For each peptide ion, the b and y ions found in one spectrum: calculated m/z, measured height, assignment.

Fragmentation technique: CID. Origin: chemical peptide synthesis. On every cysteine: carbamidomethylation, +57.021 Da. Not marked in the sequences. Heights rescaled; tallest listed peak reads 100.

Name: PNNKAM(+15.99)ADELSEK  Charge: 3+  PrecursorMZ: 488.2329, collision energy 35
147.113  4 = y_1
182.097  1 = y_3^2+
212.103  12 = b_2
263.143  2 = b_5^2+
276.155  3 = y_2
326.146  5 = b_3
336.660  3 = b_6^2+
360.674  1 = y_6^2+
363.187  18 = y_3
372.179  6 = b_7^2+
396.193  2 = y_7^2+
429.692  22 = b_8^2+
454.241  6 = b_4
469.710  9 = y_8^2+
476.271  55 = y_4
494.214  3 = b_9^2+
505.229  4 = y_9^2+
525.278  3 = b_5
550.756  6 = b_10^2+
569.276  9 = y_10^2+
594.272  14 = b_11^2+
605.314  22 = y_5
626.298  93 = y_11^2+
658.793  6 = b_12^2+
672.313  4 = b_6
683.319  100 = y_12^2+
720.341  16 = y_6
743.350  2 = b_7
791.378  22 = y_7
858.377  1 = b_8
938.414  6 = y_8
987.420  1 = b_9
1009.451  10 = y_9
1100.504  1 = b_10
1137.546  1 = y_10
1187.536  1 = b_11

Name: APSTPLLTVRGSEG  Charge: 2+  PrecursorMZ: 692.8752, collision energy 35
205.082  1 = y_2
256.129  1 = b_3
292.114  1 = y_3
349.135  1 = y_4
353.180  1 = y_7^2+
357.177  10 = b_4
454.230  1 = b_5
466.264  1 = y_9^2+
505.237  10 = y_5
514.790  21 = y_10^2+
518.811  4 = b_10^2+
547.322  1 = b_11^2+
565.314  6 = y_11^2+
567.314  3 = b_6
590.838  5 = b_12^2+
604.305  11 = y_6
608.830  1 = y_12^2+
657.357  22 = y_13^2+
680.398  3 = b_7
705.353  30 = y_7
781.445  2 = b_8
818.437  20 = y_8
880.514  2 = b_9
931.521  8 = y_9
1028.573  100 = y_10
1036.615  3 = b_10
1093.636  1 = b_11
1129.621  7 = y_11
1180.668  5 = b_12
1216.653  12 = y_12
1313.706  1 = y_13

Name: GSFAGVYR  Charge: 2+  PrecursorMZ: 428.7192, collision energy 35
145.061  2 = b_2
175.119  3 = y_1
247.640  1 = y_4^2+
283.158  1 = y_5^2+
292.129  11 = b_3
338.182  16 = y_2
356.692  53 = y_6^2+
363.166  53 = b_4
400.208  2 = y_7^2+
420.188  94 = b_5
437.251  10 = y_3
494.272  100 = y_4
519.256  10 = b_6
565.309  37 = y_5
682.320  3 = b_7
712.378  12 = y_6

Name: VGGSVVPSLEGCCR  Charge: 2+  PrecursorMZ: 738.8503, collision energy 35
214.119  1 = b_3
301.151  1 = b_4
335.150  1 = y_2
400.219  8 = b_5
441.184  1 = y_7^2+
489.710  2 = y_8^2+
495.180  1 = y_3
499.287  15 = b_6
539.244  2 = y_9^2+
552.202  5 = y_4
588.779  1 = y_10^2+
596.340  1 = b_7
632.295  1 = y_11^2+
660.805  1 = y_12^2+
681.244  5 = y_5
683.372  1 = b_8
689.316  1 = y_13^2+
794.328  1 = y_6
796.456  2 = b_9
881.360  2 = y_7
925.499  2 = b_10
978.413  100 = y_8
982.520  1 = b_11
1077.482  15 = y_9
1142.551  1 = b_12
1176.550  2 = y_10
1263.582  1 = y_11
1302.582  1 = b_13
1320.604  1 = y_12
1377.625  1 = y_13

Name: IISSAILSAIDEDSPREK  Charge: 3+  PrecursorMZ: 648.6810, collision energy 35
227.175  4 = b_2
265.158  1 = y_4^2+
276.155  1 = y_2
308.674  1 = y_5^2+
314.207  1 = b_3
366.188  1 = y_6^2+
401.239  1 = b_4
430.709  1 = y_7^2+
432.257  1 = y_3
472.277  1 = b_5
488.223  1 = y_8^2+
529.309  1 = y_4
544.765  1 = y_9^2+
580.283  1 = y_10^2+
585.361  1 = b_6
616.341  1 = y_5
623.799  3 = y_11^2+
680.341  2 = y_12^2+
698.445  1 = b_7
731.368  1 = y_6
736.883  4 = y_13^2+
772.402  3 = y_14^2+
785.477  1 = b_8
815.918  5 = y_15^2+
834.944  1 = b_16^2+
856.514  1 = b_9
859.434  100 = y_16^2+
860.411  20 = y_7
899.465  1 = b_17^2+
915.976  4 = y_17^2+
969.598  1 = b_10
975.438  1 = y_8
1084.625  1 = b_11
1088.522  1 = y_9
1159.559  1 = y_10
1213.667  1 = b_12
1246.591  1 = y_11
1328.694  1 = b_13
1359.675  1 = y_12

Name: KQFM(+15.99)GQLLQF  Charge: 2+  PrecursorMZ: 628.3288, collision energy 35
257.161  1 = b_2
294.145  19 = y_2
368.676  1 = b_6^2+
404.229  4 = b_3
407.229  7 = y_3
425.218  2 = b_7^2+
481.760  18 = b_8^2+
520.313  9 = y_4
545.789  100 = b_9^2+
551.265  7 = b_4
608.286  3 = b_5
648.372  1 = y_5
705.393  4 = y_6
736.345  15 = b_6
849.429  23 = b_7
852.428  3 = y_7
962.513  64 = b_8
999.497  3 = y_8
1090.571  4 = b_9
1127.555  1 = y_9